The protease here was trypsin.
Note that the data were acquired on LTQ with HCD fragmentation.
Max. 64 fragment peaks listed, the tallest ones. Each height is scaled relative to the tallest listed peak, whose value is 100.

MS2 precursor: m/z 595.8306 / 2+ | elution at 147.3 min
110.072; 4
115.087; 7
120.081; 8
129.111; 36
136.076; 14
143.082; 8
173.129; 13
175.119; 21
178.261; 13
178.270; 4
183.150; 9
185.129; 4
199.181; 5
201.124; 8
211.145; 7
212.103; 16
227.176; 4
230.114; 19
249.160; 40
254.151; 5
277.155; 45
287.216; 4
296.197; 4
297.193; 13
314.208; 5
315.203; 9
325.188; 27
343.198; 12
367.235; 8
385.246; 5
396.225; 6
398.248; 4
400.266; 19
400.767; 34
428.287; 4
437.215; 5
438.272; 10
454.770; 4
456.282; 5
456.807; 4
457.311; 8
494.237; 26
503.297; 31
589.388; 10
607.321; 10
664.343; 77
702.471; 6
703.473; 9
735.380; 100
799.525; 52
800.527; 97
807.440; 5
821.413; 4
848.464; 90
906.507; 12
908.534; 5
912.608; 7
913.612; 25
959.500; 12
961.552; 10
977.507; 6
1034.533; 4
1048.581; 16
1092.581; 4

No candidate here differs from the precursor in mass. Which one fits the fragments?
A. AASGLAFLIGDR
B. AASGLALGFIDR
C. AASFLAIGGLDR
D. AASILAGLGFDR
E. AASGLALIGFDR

Candidate D. The number of matched b and y ions is 6 for A, 7 for B, 5 for C, 13 for D and 9 for E.

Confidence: 99%
Fragment ions:
| m/z | ion |
|---|---|
| 115.087 | a2 |
| 120.081 | Imm-F |
| 143.082 | b2 |
| 173.129 | internal-SI-CO |
| 175.119 | y1 |
| 185.129 | internal-LA |
| 199.181 | internal-IL-CO |
| 201.124 | internal-SI |
| 212.103 | b3-H2O |
| 227.176 | internal-IL |
| 230.114 | b3 |
| 296.197 | internal-SIL-H2O |
| 314.208 | internal-SIL |
| 315.203 | a4 |
| 325.188 | b4-H2O |
| 343.198 | b4 |
| 385.246 | internal-ASIL |
| 428.287 | a5 |
| 437.215 | y3 |
| 438.272 | b5-H2O |
| 456.282 | b5 |
| 494.237 | y4 |
| 607.321 | y5 |
| 664.343 | y6 |
| 735.380 | y7 |
| 848.464 | y8 |
| 961.552 | y9 |
| 1048.581 | y10 |